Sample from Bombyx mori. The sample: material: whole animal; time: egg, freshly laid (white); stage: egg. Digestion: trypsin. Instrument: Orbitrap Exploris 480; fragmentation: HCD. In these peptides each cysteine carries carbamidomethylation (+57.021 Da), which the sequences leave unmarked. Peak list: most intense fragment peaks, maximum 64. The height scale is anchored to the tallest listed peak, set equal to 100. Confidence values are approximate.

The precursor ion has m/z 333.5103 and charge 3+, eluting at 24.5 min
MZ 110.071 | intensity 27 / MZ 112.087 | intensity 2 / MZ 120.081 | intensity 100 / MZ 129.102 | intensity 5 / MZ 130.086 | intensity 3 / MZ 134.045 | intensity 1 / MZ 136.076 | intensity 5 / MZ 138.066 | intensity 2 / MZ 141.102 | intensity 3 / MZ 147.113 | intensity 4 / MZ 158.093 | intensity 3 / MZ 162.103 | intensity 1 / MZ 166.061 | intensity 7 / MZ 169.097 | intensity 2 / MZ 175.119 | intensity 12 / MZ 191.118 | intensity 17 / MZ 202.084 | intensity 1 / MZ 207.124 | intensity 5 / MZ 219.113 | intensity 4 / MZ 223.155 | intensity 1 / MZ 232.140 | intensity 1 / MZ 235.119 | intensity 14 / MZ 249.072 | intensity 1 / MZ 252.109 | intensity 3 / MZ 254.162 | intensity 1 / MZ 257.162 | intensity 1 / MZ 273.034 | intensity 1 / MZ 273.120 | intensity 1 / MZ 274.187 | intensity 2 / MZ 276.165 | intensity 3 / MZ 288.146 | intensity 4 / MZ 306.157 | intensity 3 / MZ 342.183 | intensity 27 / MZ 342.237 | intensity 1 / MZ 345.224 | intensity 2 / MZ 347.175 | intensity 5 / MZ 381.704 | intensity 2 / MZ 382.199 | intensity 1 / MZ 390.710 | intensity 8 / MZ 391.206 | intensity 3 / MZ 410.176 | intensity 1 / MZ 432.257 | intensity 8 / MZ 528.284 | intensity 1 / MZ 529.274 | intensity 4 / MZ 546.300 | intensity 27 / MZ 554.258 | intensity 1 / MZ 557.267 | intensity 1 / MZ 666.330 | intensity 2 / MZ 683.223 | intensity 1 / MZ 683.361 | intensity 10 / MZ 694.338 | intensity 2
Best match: FAPHNSAVR, very strong
Modifications: none; Molecular formula: C44H67N15O12; Matched intensity: 84%; Backbone bonds with an ion: 7 of 8; Order not shown by the fragments: F1-A2
Fragment matches: Imm-H (110.071), Imm-R-NH3 (112.087), Imm-F (120.081), AP-CO internal (141.102), y1-NH3+ (158.093), AP internal (169.097), y1+ (175.119), a2+ (191.118), NS internal (202.084), PH-CO internal (207.124), b2+ (219.113), PH internal (235.119), HN internal (252.109), y2-NH3+ (257.162), NSA internal (273.120), y2+ (274.187), APH internal (306.157), y6++ (342.183), y3+ (345.224), y7-H2O++ (381.704), y7-NH3++ (382.199), y7++ (390.710), HNSA internal (410.176), y4+ (432.257), y5-H2O+ (528.284), y5-NH3+ (529.274), y5+ (546.300), y6-NH3+ (666.330), y6+ (683.361)